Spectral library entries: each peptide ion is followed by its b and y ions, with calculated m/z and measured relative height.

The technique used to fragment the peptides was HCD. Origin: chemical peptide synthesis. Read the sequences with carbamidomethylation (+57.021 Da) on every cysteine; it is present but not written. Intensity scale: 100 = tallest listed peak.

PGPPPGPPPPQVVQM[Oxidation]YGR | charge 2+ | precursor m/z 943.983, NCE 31
866.946, 100 <y16++>
818.419, 65 <y15++>
349.187, 28 <b4>
155.081, 21 <b2>
252.134, 20 <b3>
1538.778, 19 <y14>
692.856, 18 <y12++>
503.261, 17 <b6>
1384.704, 15 <y12>
1287.651, 12 <y11>
769.893, 12 <y14++>
600.314, 11 <b7>
895.456, 9 <y17++>
1190.599, 7 <y10>
1441.726, 7 <y13>
175.119, 4 <y1>
446.240, 4 <b5>
721.366, 3 <y13++>
769.366, 3 <y6>
232.140, 2 <y2>

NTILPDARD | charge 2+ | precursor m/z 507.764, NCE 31
573.263, 100 <y5>
361.183, 68 <y3>
686.347, 67 <y6>
799.431, 41 <y7>
216.098, 37 <b2>
329.182, 23 <b3>
287.135, 11 <y5++>
476.210, 4 <y4>
343.677, 3 <y6++>
442.266, 2 <b4>
290.146, 1 <y2>
900.479, 1 <y8>
134.045, 1 <y1>

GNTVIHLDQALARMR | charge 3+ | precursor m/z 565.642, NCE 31
662.369, 100 <y11++>
605.827, 82 <y10++>
711.904, 32 <y12++>
537.298, 29 <y9++>
273.119, 28 <b3>
423.242, 21 <y7++>
762.427, 18 <y13++>
172.072, 15 <b2>
175.119, 12 <y1>
372.188, 12 <b4>
480.756, 10 <y8++>
845.477, 3 <y7>
850.442, 3 <b8>
622.331, 2 <b6>
525.272, 2 <b10++>
485.272, 2 <b5>
359.213, 1 <y6++>

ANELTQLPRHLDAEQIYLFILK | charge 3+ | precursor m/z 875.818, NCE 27
928.525, 100 <y15++>
1099.620, 89 <y18++>
315.130, 57 <b3>
1156.162, 50 <y19++>
1049.096, 37 <y17++>
186.087, 31 <b2>
1053.553, 29 <b18++>
1220.684, 27 <y20++>
985.067, 26 <y16++>
997.010, 25 <b17++>
260.197, 24 <y2>
915.479, 20 <b16++>
796.497, 19 <y6>
858.937, 16 <b15++>
147.113, 16 <y1>
1127.087, 16 <b19++>
694.868, 14 <b12++>
794.908, 14 <b14++>
1237.719, 13 <y10>
1352.746, 13 <y11>
770.404, 11 <b7>
637.354, 11 <b11++>
520.349, 10 <y4>
373.281, 10 <y3>
428.214, 9 <b4>

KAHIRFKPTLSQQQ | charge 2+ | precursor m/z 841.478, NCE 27
768.444, 100 <b13++>
881.547, 77 <b7>
801.410, 51 <y7>
704.415, 31 <b12++>
777.431, 23 <y13++>
1192.731, 22 <b10>
1407.822, 18 <b12>
275.135, 16 <y2>
741.912, 16 <y12++>
1279.763, 10 <b11>
490.226, 9 <y4>
606.383, 8 <b5>
450.282, 7 <b4>
147.076, 7 <y1>
596.869, 7 <b10++>
1232.675, 6 <y10>
403.194, 6 <y3>
1079.647, 5 <b9>
1076.573, 4 <y9>
1345.759, 4 <y11>
640.385, 4 <b11++>
753.452, 3 <b6>

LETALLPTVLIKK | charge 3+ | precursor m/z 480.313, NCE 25
798.545, 100 <y7>
598.902, 96 <y11++>
399.776, 55 <y7++>
243.134, 54 <b2>
663.424, 22 <y12++>
528.303, 17 <b5>
911.629, 15 <y8>
548.379, 13 <y10++>
512.860, 13 <y9++>
456.318, 11 <y8++>
501.376, 10 <y4>
701.492, 10 <y6>
415.219, 9 <b4>
1024.713, 8 <y9>
600.444, 8 <y5>
641.387, 6 <b6>
388.292, 6 <y3>
344.182, 5 <b3>
275.208, 5 <y2>
147.113, 4 <y1>
300.726, 2 <y5++>
251.192, 2 <y4++>
1095.750, 2 <y10>
938.556, 1 <b9>
839.487, 1 <b8>
1051.640, 1 <b10>

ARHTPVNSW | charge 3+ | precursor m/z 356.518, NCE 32
466.252, 100 <b4>
365.204, 95 <b3>
228.146, 79 <b2>
205.097, 58 <y1>
662.373, 51 <b6>
233.630, 36 <b4++>
183.106, 32 <b3++>
331.690, 31 <b6++>
388.712, 23 <b7++>
292.129, 19 <y2>
776.416, 17 <b7>
282.156, 15 <b5++>

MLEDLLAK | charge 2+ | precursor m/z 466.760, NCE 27
688.388, 100 <y6>
801.472, 61 <y7>
245.132, 21 <b2>
559.345, 14 <y5>
444.318, 9 <y4>
218.150, 9 <y2>
331.234, 6 <y3>
401.239, 4 <y7++>
147.113, 4 <y1>
374.174, 2 <b3>
489.201, 2 <b4>
602.285, 1 <b5>

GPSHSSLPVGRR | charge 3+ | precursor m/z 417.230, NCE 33
436.259, 100 <y8++>
548.305, 94 <y10++>
504.789, 51 <y9++>
175.119, 51 <y1>
155.081, 29 <b2>
292.685, 21 <y5++>
392.743, 15 <y7++>
584.363, 8 <y5>
388.242, 8 <y3>
666.321, 7 <b7>
242.114, 7 <b3>

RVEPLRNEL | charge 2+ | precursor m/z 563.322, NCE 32
385.219, 100 <b3>
741.425, 96 <y6>
497.775, 67 <b8++>
376.232, 43 <b6++>
595.356, 38 <b5>
969.536, 35 <y8>
870.468, 29 <y7>
433.254, 23 <b7++>
132.102, 9 <y1>
482.272, 9 <b4>
256.177, 8 <b2>
375.187, 4 <y3>
531.289, 3 <y4>
371.216, 3 <y6++>
751.457, 3 <b6>

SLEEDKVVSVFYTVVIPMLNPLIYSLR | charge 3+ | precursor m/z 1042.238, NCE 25
1316.740, 100 <y11>
658.873, 19 <y11++>
1086.568, 18 <b10>
1429.824, 14 <y12>
749.377, 13 <b13++>
900.467, 12 <b8>
1528.892, 11 <y13>
975.562, 10 <y8>
1233.636, 10 <b11>
861.519, 10 <y7>
798.911, 8 <b14++>
848.446, 7 <b15++>
1219.687, 6 <y10>
617.322, 6 <b11++>
1695.884, 6 <b15>
715.415, 5 <y12++>
698.853, 4 <b12++>
1497.747, 4 <b13>
801.399, 4 <b7>
543.787, 3 <b10++>